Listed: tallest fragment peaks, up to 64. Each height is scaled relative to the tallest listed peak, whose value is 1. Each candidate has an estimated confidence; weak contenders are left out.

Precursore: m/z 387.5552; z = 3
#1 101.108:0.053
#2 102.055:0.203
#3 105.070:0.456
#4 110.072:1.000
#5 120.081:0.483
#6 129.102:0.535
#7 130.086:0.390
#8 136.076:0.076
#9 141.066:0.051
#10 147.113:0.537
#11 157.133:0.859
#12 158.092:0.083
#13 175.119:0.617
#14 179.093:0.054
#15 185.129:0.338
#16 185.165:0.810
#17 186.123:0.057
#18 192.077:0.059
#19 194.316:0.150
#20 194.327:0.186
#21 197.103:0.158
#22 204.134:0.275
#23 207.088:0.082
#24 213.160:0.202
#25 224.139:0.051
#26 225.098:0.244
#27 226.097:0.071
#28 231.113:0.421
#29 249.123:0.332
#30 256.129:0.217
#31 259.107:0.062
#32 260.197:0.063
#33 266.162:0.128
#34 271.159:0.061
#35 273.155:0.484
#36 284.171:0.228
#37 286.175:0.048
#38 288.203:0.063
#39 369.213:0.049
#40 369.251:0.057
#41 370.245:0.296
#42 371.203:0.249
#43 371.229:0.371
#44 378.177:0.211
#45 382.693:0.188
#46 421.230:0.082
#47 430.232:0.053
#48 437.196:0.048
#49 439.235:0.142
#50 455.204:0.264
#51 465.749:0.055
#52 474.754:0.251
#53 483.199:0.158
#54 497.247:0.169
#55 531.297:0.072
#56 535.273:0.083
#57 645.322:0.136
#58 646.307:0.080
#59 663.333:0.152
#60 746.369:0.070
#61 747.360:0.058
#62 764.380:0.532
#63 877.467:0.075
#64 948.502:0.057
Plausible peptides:
1. VLALTQNHHK [99%]
Modifications: none
Calculated monoisotopic mass: 1159.6462 Da
Precursor error: -2.1 ppm
Share of listed intensity explained: 42%
Bond coverage: 9 of 9
Order taken from the database: none
Ions assigned: 101.108 immonium K; 110.072 immonium H; 129.102 y1-H2O; 130.086 y1-NH3; 147.113 y1; 185.165 a2; 213.160 b2; 266.162 y2-H2O; 284.171 y2; 286.175 ALT internal; 382.693 y6++; 421.230 y3; 430.232 y7-H2O++; 439.235 y7++; 465.749 y8-H2O++; 474.754 y8++; 531.297 y9++; 535.273 y4; 646.307 y5-NH3; 663.333 y5; 746.369 y6-H2O; 747.360 y6-NH3; 764.380 y6; 877.467 y7; 948.502 y8

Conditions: The sample was taken from Homo sapiens. Experimental condition: extract: depleted plasma, basic reversed-phase peptide fraction; fraction: 4. Fragmentation was done with HCD.